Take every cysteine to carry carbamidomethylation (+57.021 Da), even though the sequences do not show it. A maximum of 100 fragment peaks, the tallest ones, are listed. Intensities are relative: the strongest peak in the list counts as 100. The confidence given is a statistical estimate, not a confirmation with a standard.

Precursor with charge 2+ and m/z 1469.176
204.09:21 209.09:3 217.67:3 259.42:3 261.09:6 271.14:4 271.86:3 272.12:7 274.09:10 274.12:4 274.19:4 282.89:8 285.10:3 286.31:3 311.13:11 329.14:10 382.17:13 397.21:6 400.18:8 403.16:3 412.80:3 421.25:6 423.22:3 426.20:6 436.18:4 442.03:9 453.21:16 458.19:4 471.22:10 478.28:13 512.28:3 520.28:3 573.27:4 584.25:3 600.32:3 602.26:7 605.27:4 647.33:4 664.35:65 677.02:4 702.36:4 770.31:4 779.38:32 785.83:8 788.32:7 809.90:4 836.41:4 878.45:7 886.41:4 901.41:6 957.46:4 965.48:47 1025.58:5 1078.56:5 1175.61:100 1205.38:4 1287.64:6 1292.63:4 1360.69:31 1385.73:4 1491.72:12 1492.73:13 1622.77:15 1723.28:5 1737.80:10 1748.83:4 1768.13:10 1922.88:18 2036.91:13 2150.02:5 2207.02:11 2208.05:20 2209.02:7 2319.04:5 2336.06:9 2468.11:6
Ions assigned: 274.19 y2 | 421.25 y3 | 478.28 y4 | 664.35 y5 | 779.38 y6 | 878.45 y7 | 965.48 y8 | 1078.56 y9 | 1175.61 y10 | 1360.69 y12 | 1491.72 y13 | 1622.77 y14 | 1737.80 y15 | 1922.88 y17 | 2036.91 y18 | 2150.02 y19 | 2207.02 y20 | 2336.06 y21 | 329.14 b3 | 400.18 b4 | 471.22 b5 | 602.26 b6 | 788.32 b8 | 901.41 b9 | 647.33 y5-NH3 | 2319.04 y21-NH3 | 311.13 b3-H2O | 382.17 b4-H2O | 453.21 b5-H2O | 584.25 b6-H2O | 770.31 b8-H2O | 261.09 internal ME | 271.14 internal AQA | 274.12 internal AAM | 403.16 internal AAME | 1492.73 y13 isotope
Best hit: EAQAAMEGLNGQDMMGQPISVDWGFVR
Confidence: secure, 99%
Other candidates: none close
Elemental formula: C125H193N35O41S3; Bonds covered: 21 of 26; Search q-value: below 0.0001; Protein: RNA-binding protein 8A (RBM8A, A0A671W9X2); Protein positions: 126-152; Taxon: Sparus aurata; Observed mass: 2936.337 Da; Order taken from the database: E1-Q3, G11-Q12, G16-Q17, V26-R27

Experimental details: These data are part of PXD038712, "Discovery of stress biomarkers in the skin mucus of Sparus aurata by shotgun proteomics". Taxon: Sparus aurata. The proteins were cleaved with trypsin. MS instrument: Q Exactive.